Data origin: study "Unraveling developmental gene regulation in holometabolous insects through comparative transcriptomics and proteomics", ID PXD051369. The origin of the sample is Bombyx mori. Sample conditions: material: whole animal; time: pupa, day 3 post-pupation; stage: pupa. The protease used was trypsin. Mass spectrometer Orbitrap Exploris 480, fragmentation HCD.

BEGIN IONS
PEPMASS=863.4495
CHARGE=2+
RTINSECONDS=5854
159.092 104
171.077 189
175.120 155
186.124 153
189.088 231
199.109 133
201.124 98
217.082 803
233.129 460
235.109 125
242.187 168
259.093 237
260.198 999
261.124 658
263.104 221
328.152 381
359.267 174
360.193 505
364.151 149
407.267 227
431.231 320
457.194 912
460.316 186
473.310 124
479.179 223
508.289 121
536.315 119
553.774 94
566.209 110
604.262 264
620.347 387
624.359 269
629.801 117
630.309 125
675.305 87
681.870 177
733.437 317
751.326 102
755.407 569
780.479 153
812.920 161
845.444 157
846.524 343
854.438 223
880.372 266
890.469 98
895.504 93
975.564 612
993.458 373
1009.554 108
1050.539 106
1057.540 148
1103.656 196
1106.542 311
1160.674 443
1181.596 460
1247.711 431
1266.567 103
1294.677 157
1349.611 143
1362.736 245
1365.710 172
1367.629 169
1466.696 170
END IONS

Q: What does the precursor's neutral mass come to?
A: 1724.884 Da; that is (m/z − 1.00728) times 2.

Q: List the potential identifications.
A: TDFDSGKELLC(+57.02)TVLK - 0.90

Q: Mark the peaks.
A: 186.124 is internal-GK | 189.088 is a2 | 201.124 is internal-TV | 217.082 is b2 | 235.109 is internal-DF-CO | 242.187 is y2-H2O | 260.198 is y2 | 263.104 is internal-DF | 359.267 is y3 | 364.151 is b3 | 460.316 is y4 | 479.179 is b4 | 553.774 is b10^2 | 566.209 is b5 | 620.347 is y5 | 624.359 is y11^2 | 675.305 is b12-H2O^2 | 681.870 is y12^2 | 733.437 is y6 | 751.326 is b7 | 755.407 is y13^2 | 812.920 is y14^2 | 846.524 is y7 | 854.438 is p-H2O^2 | 880.372 is b8 | 975.564 is y8 | 993.458 is b9 | 1103.656 is y9 | 1106.542 is b10 | 1160.674 is y10 | 1247.711 is y11 | 1266.567 is b11 | 1349.611 is b12-H2O | 1362.736 is y12 | 1367.629 is b12 | 1466.696 is b13

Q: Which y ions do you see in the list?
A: y2, y3, y4, y5, y6, y7, y8, y9, y10, y11, y12, y13 and y14.